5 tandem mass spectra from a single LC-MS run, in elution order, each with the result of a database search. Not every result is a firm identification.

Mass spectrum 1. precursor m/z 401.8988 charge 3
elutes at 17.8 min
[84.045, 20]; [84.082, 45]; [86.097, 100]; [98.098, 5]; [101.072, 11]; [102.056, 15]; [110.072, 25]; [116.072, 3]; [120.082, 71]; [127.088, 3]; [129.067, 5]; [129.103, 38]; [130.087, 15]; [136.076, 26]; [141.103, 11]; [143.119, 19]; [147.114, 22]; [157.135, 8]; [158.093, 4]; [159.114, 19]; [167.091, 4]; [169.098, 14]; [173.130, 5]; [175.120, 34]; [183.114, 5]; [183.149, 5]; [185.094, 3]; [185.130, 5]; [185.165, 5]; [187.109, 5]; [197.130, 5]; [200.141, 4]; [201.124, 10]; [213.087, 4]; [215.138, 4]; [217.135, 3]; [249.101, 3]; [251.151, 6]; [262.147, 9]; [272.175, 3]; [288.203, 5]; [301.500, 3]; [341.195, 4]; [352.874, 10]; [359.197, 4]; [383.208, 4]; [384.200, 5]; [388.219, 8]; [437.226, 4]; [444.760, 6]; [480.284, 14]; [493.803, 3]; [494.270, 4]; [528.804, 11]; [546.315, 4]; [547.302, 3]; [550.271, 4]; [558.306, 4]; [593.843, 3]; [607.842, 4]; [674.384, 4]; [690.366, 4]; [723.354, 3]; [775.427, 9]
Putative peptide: FPALTQEQK[Methyl]K
Certainty: medium
Competing matches: FPALTQE[Methyl]QKK - very low
The doubt is over which residue is modified.
Peak annotations under the best match:
[84.045, 20] = imm E-H2O; [84.082, 45] = imm K-NH3; [86.097, 100] = imm L/I; [98.098, 5] = ?; [101.072, 11] = imm Q; [102.056, 15] = imm E; [110.072, 25] = ?; [116.072, 3] = ?; [120.082, 71] = imm F; [127.088, 3] = ?; [129.067, 5] = ?; [129.103, 38] = y1-H2O; [130.087, 15] = y1-NH3; [136.076, 26] = ?; [141.103, 11] = ?; [143.119, 19] = ?; [147.114, 22] = y1; [157.135, 8] = ?; [158.093, 4] = ?; [159.114, 19] = ?; [167.091, 4] = ?; [169.098, 14] = ?; [173.130, 5] = ?; [175.120, 34] = ?; [183.114, 5] = ?; [183.149, 5] = ?; [185.094, 3] = ?; [185.130, 5] = ?; [185.165, 5] = ?; [187.109, 5] = ?; [197.130, 5] = ?; [200.141, 4] = ?; [201.124, 10] = ?; [213.087, 4] = ?; [215.138, 4] = ?; [217.135, 3] = a2; [249.101, 3] = ?; [251.151, 6] = ?; [262.147, 9] = ?; [272.175, 3] = ?; [288.203, 5] = ?; [301.500, 3] = ?; [341.195, 4] = ?; [352.874, 10] = y9+++; [359.197, 4] = ?; [383.208, 4] = ?; [384.200, 5] = ?; [388.219, 8] = y6++; [437.226, 4] = ?; [444.760, 6] = y7++; [480.284, 14] = y8++; [493.803, 3] = ?; [494.270, 4] = ?; [528.804, 11] = y9++; [546.315, 4] = y4; [547.302, 3] = ?; [550.271, 4] = ?; [558.306, 4] = ?; [593.843, 3] = ?; [607.842, 4] = ?; [674.384, 4] = y5; [690.366, 4] = ?; [723.354, 3] = ?; [775.427, 9] = y6

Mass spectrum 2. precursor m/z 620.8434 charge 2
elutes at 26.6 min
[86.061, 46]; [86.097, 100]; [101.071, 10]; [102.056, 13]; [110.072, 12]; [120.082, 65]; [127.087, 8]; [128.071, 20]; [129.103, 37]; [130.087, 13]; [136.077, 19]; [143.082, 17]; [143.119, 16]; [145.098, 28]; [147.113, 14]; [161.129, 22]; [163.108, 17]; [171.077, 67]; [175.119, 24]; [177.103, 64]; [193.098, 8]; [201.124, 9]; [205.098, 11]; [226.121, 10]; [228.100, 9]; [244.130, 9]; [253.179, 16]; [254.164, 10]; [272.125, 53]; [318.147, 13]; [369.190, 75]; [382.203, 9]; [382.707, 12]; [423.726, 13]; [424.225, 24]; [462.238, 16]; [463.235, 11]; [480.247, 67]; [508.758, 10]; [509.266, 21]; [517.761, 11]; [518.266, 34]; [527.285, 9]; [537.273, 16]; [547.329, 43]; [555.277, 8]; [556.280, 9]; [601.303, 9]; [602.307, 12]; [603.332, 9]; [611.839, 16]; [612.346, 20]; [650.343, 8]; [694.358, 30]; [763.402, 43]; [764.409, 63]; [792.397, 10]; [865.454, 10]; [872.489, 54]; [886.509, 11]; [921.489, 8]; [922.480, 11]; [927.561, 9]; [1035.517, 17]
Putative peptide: not identified

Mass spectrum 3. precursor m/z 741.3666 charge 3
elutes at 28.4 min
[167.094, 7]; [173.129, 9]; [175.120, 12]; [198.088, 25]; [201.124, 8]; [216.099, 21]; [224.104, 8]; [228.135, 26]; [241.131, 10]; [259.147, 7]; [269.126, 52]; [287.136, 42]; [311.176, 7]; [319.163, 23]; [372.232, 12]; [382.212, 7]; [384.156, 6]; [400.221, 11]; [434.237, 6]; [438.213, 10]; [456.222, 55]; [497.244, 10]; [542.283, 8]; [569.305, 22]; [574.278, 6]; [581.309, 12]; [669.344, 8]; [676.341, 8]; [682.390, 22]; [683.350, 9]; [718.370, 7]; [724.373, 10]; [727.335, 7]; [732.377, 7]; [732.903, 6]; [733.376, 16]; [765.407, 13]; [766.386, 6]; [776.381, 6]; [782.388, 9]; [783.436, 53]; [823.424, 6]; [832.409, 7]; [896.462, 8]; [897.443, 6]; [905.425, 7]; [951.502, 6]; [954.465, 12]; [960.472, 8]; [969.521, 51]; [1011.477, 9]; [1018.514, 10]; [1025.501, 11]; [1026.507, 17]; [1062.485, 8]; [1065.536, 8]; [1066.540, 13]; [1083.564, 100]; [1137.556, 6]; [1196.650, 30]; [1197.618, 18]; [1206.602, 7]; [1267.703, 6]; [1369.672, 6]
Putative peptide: VTSEELH[Carbamidomethyl]YFVQNHFTSAR
Certainty: low
Competing matches: none in contention
Peak annotations:
[167.094, 7] = ?; [173.129, 9] = a2; [175.120, 12] = y1; [198.088, 25] = ?; [201.124, 8] = b2; [216.099, 21] = ?; [224.104, 8] = ?; [228.135, 26] = ?; [241.131, 10] = ?; [259.147, 7] = ?; [269.126, 52] = ?; [287.136, 42] = ?; [311.176, 7] = ?; [319.163, 23] = ?; [372.232, 12] = ?; [382.212, 7] = ?; [384.156, 6] = ?; [400.221, 11] = ?; [434.237, 6] = y4; [438.213, 10] = ?; [456.222, 55] = ?; [497.244, 10] = ?; [542.283, 8] = ?; [569.305, 22] = ?; [574.278, 6] = ?; [581.309, 12] = y5; [669.344, 8] = ?; [676.341, 8] = y11-H2O++; [682.390, 22] = ?; [683.350, 9] = ?; [718.370, 7] = y6; [724.373, 10] = ?; [727.335, 7] = ?; [732.377, 7] = ?; [732.903, 6] = ?; [733.376, 16] = ?; [765.407, 13] = ?; [766.386, 6] = ?; [776.381, 6] = ?; [782.388, 9] = y12++; [783.436, 53] = ?; [823.424, 6] = ?; [832.409, 7] = y7; [896.462, 8] = ?; [897.443, 6] = ?; [905.425, 7] = ?; [951.502, 6] = ?; [954.465, 12] = ?; [960.472, 8] = y8; [969.521, 51] = ?; [1011.477, 9] = y16++; [1018.514, 10] = ?; [1025.501, 11] = ?; [1026.507, 17] = ?; [1062.485, 8] = ?; [1065.536, 8] = ?; [1066.540, 13] = ?; [1083.564, 100] = ?; [1137.556, 6] = ?; [1196.650, 30] = ?; [1197.618, 18] = ?; [1206.602, 7] = y10; [1267.703, 6] = ?; [1369.672, 6] = y11

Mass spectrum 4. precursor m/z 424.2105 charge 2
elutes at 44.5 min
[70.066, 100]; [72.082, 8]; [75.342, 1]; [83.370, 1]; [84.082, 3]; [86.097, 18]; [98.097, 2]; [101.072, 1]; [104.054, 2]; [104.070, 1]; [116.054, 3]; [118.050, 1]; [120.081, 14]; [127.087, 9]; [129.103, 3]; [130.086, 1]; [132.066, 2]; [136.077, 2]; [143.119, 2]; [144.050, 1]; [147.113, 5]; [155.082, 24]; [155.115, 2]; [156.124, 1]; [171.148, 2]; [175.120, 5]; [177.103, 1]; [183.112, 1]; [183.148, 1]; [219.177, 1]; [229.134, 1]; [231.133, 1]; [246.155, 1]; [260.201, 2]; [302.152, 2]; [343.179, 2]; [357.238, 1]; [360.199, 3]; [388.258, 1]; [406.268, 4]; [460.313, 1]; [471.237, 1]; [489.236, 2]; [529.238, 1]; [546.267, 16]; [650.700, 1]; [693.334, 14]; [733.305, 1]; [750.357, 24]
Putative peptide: PGFGENAR
Certainty: high
Competing matches: none in contention
Peak annotations:
[70.066, 100] = imm P; [72.082, 8] = ?; [75.342, 1] = ?; [83.370, 1] = ?; [84.082, 3] = ?; [86.097, 18] = ?; [98.097, 2] = ?; [101.072, 1] = ?; [104.054, 2] = ?; [104.070, 1] = ?; [116.054, 3] = ?; [118.050, 1] = ?; [120.081, 14] = imm F; [127.087, 9] = a2; [129.103, 3] = ?; [130.086, 1] = ?; [132.066, 2] = ?; [136.077, 2] = ?; [143.119, 2] = ?; [144.050, 1] = ?; [147.113, 5] = ?; [155.082, 24] = b2; [155.115, 2] = ?; [156.124, 1] = ?; [171.148, 2] = ?; [175.120, 5] = y1; [177.103, 1] = ?; [183.112, 1] = ?; [183.148, 1] = ?; [219.177, 1] = ?; [229.134, 1] = ?; [231.133, 1] = ?; [246.155, 1] = y2; [260.201, 2] = ?; [302.152, 2] = b3; [343.179, 2] = ?; [357.238, 1] = ?; [360.199, 3] = y3; [388.258, 1] = ?; [406.268, 4] = ?; [460.313, 1] = ?; [471.237, 1] = y4-H2O; [489.236, 2] = y4; [529.238, 1] = y5-NH3; [546.267, 16] = y5; [650.700, 1] = ?; [693.334, 14] = y6; [733.305, 1] = ?; [750.357, 24] = y7

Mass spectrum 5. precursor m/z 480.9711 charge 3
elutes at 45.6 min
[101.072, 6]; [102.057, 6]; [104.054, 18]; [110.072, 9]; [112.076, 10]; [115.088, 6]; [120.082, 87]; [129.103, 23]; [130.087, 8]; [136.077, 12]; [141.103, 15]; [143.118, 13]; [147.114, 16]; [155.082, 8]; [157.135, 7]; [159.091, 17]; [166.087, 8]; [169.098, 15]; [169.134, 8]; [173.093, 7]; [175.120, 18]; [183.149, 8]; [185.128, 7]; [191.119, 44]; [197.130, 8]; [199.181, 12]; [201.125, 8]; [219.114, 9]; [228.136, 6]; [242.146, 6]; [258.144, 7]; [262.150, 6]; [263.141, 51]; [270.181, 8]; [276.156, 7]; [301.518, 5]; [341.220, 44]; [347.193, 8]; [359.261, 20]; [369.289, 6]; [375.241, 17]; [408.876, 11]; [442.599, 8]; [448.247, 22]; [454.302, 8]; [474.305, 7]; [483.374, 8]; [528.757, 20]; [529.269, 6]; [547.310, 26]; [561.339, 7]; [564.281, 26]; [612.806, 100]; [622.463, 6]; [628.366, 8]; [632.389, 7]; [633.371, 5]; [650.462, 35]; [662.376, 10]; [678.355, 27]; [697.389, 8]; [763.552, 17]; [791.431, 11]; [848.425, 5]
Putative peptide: K[Methyl]ILIPALMVTAEK
Certainty: fairly high
Competing matches: none in contention
Peak annotations:
[101.072, 6] = ?; [102.057, 6] = imm E; [104.054, 18] = imm M; [110.072, 9] = ?; [112.076, 10] = ?; [115.088, 6] = ?; [120.082, 87] = ?; [129.103, 23] = y1-H2O; [130.087, 8] = y1-NH3; [136.077, 12] = ?; [141.103, 15] = ?; [143.118, 13] = ?; [147.114, 16] = y1; [155.082, 8] = ?; [157.135, 7] = ?; [159.091, 17] = ?; [166.087, 8] = ?; [169.098, 15] = ?; [169.134, 8] = ?; [173.093, 7] = ?; [175.120, 18] = ?; [183.149, 8] = ?; [185.128, 7] = ?; [191.119, 44] = ?; [197.130, 8] = ?; [199.181, 12] = ?; [201.125, 8] = ?; [219.114, 9] = ?; [228.136, 6] = ?; [242.146, 6] = ?; [258.144, 7] = y2-H2O; [262.150, 6] = ?; [263.141, 51] = ?; [270.181, 8] = ?; [276.156, 7] = y2; [301.518, 5] = ?; [341.220, 44] = ?; [347.193, 8] = y3; [359.261, 20] = ?; [369.289, 6] = b3; [375.241, 17] = ?; [408.876, 11] = ?; [442.599, 8] = ?; [448.247, 22] = y4; [454.302, 8] = ?; [474.305, 7] = ?; [483.374, 8] = ?; [528.757, 20] = ?; [529.269, 6] = ?; [547.310, 26] = y5; [561.339, 7] = ?; [564.281, 26] = ?; [612.806, 100] = ?; [622.463, 6] = a6; [628.366, 8] = ?; [632.389, 7] = ?; [633.371, 5] = ?; [650.462, 35] = b6; [662.376, 10] = ?; [678.355, 27] = y6; [697.389, 8] = ?; [763.552, 17] = b7; [791.431, 11] = y7; [848.425, 5] = ?

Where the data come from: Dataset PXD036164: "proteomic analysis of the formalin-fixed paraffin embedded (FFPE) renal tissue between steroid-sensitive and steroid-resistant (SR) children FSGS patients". Sample: Homo sapiens. Sample conditions: material: kidney biopsy, formalin-fixed paraffin-embedded; clinical group: focal segmental glomerulosclerosis (children). Protease used: trypsin. Data were collected with HCD fragmentation on Q Exactive HF.